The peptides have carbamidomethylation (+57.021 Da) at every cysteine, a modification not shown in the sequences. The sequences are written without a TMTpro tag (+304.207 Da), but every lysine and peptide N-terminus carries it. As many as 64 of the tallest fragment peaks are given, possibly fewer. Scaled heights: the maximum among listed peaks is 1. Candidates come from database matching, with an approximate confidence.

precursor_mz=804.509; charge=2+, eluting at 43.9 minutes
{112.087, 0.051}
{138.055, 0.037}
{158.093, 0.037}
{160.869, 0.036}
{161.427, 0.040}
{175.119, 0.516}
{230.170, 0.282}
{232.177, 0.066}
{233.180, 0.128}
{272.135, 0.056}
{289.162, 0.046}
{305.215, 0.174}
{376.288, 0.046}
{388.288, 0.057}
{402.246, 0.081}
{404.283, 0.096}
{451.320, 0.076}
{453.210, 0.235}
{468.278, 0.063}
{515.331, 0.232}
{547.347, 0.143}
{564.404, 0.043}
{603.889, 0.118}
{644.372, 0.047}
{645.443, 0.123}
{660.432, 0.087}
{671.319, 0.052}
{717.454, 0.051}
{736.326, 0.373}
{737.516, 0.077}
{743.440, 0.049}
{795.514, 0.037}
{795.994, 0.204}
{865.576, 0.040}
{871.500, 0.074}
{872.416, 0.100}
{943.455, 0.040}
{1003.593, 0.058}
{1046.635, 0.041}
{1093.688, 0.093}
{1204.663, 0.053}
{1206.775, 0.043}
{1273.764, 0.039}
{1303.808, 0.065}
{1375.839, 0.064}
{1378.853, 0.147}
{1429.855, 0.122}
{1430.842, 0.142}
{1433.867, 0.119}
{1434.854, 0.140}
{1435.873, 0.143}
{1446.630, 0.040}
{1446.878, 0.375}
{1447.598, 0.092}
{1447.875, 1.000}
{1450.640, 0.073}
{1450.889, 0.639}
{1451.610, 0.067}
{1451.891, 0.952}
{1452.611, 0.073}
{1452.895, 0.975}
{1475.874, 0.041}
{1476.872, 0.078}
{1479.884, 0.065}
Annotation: 175.12 -> y1, 515.33 -> y4, 795.99 -> precursor-NH3^2, 305.22 -> tag ion, 547.35 -> b4^2, 603.89 -> b5^2, 1093.69 -> b4, 660.43 -> b6^2, 402.25 -> y3, 737.52 -> b1, 871.50 -> y7, 272.14 -> y2-NH3, 112.09 -> Imm-R-NH3, 717.45 -> b7^2, 743.44 -> y6, 644.37 -> y5, 289.16 -> y2, 1206.78 -> b5, 865.58 -> b2, 158.09 -> y1-NH3
Best candidate: KQVEILNR 0.99
Mods: only the fixed ones
Monoisotopic mass: 1607.0016 Da
Share of listed intensity explained: 23%
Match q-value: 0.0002
From protein: Epoxide hydrolase 1 (EPHX1, P07099)
Location: 105-112
Protein's organism: Homo sapiens
Precursor neutral mass: 1607.003 Da
Residues the ladder does not order: none

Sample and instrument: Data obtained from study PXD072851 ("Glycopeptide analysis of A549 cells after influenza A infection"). The protease used was trypsin. Fragmentation | HCD.